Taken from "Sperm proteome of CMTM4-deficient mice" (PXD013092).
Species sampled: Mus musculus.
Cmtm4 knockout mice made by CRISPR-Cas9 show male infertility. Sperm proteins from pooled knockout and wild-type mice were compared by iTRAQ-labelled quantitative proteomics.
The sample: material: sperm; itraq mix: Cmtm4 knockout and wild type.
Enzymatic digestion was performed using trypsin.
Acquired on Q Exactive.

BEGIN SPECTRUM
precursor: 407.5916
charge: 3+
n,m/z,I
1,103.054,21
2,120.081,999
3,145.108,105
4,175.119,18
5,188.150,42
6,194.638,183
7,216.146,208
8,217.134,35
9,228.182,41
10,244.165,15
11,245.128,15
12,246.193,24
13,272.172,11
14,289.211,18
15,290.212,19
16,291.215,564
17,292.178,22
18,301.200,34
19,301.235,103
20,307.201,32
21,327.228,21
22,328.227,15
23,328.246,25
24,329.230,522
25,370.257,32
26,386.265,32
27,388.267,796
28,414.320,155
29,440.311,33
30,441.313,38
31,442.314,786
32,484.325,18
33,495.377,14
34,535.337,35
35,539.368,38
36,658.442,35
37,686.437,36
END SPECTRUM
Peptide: (+144.10)-AILPFFPK(+144.10)
P(correct): 99%
Precursor error: -3.5 ppm
Share of listed intensity explained: 91%
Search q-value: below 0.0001
Order taken from the database: none
Marked peaks:
ion	m/z
immonium F	120.081
intact tag	145.108
a_1	188.150
y_2++	194.638
b_1	216.146
PF-CO internal	217.134
PF internal	245.128
y_1	291.215
a_2	301.235
b_2	329.230
y_2-H2O	370.257
y_2	388.267
a_3	414.320
b_3	442.314
y_3	535.337
b_4	539.368
a_5	658.442
b_5	686.437